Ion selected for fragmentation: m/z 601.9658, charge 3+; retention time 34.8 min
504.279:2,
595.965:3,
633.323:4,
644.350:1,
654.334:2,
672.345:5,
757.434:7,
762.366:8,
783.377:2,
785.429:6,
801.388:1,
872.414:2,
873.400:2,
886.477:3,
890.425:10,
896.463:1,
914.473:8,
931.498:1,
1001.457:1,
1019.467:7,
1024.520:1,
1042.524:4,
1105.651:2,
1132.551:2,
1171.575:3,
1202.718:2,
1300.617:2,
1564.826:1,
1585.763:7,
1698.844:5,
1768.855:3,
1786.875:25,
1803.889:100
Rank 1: RGGKSGELEQEEERLS (0.99)
Calculated mass: 1802.8759 Da | Precursor error: -0.2 ppm | Bond coverage: 8 of 15 | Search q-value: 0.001 | Order not fixed by the main ion series: R1-E7, E13-R14
Interpreted peaks: [(504.28, "y4"), (595.97, "prec-H2O+++"), (633.32, "y5"), (644.35, "a7"), (654.33, "b7-H2O"), (672.35, "b7"), (757.43, "a8"), (762.37, "y6"), (785.43, "b8"), (872.41, "y7-H2O"), (873.40, "y7-NH3"), (886.48, "a9"), (890.43, "y7"), (896.46, "b9-H2O"), (914.47, "b9"), (1001.46, "y8-H2O"), (1019.47, "y8"), (1024.52, "b10-H2O"), (1042.52, "b10"), (1132.55, "y9"), (1171.58, "b11"), (1300.62, "b12"), (1585.76, "b14"), (1698.84, "b15"), (1803.89, "prec")]

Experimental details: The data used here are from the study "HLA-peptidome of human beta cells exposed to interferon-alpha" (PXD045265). Derived from Homo sapiens. The sample: strain: ECN90 beta-cell line; material: pancreatic beta cells; treatment: interferon-alpha; fraction: odd HPLC fractions pool. Keep in mind that nobody digested this sample with a protease before measuring it. For these measurements the instrument was Q Exactive HF.